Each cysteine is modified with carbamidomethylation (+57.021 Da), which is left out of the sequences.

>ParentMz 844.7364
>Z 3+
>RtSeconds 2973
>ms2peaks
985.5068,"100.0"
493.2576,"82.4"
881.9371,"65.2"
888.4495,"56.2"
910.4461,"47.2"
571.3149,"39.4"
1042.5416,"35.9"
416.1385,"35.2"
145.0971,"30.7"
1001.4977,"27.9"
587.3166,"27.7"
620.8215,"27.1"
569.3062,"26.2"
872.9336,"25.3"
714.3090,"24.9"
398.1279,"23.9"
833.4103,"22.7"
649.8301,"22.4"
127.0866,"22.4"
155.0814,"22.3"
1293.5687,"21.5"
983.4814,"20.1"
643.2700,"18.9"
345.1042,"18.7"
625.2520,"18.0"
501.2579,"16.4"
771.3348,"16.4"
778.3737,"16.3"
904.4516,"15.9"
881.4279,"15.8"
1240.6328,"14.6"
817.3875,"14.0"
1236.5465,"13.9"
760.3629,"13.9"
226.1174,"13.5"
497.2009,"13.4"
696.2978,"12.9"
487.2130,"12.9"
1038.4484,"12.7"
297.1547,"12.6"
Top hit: GNDGAVGAAGPP[+15.9949]GPTGPTGPP[+15.9949]GFPGAAGAK
Chance of being right: 0.25
Other contenders: GNDGAVGAAGPP[+15.9949]GPTGPTGPPGFP[+15.9949]GAAGAK, 0.10; something unlisted, 0.65
The peaks do not settle the modification site.
Peak assignments (first sequence):
| m/z | ion |
|---|---|
| 985.5068 | y11 |
| 493.2576 | y11²⁺ |
| 881.9371 | y20²⁺ |
| 888.4495 | y10 |
| 910.4461 | y21²⁺ |
| 571.3149 | y7 |
| 1042.5416 | y12 |
| 1001.4977 | y24-NH3²⁺ |
| 620.8215 | y14²⁺ |
| 872.9336 | y20-H2O²⁺ |
| 398.1279 | b5-NH3 |
| 833.4103 | y19²⁺ |
| 127.0866 | internal-GP-CO |
| 155.0814 | internal-GP |
| 625.2520 | b8-NH3 |
| 1240.6328 | y14 |
| 226.1174 | internal-AGP |
| 497.2009 | b6-NH3 |
| 696.2978 | b9-NH3 |
| 297.1547 | internal-AAGP |

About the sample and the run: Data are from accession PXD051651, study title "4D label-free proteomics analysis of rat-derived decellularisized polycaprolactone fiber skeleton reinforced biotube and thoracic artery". Taxon: Rattus norvegicus. Sample details: material: decellularized polycaprolactone fiber reinforced biotube. Protein digestion was performed with trypsin. Instrument and fragmentation method: Orbitrap Fusion, HCD.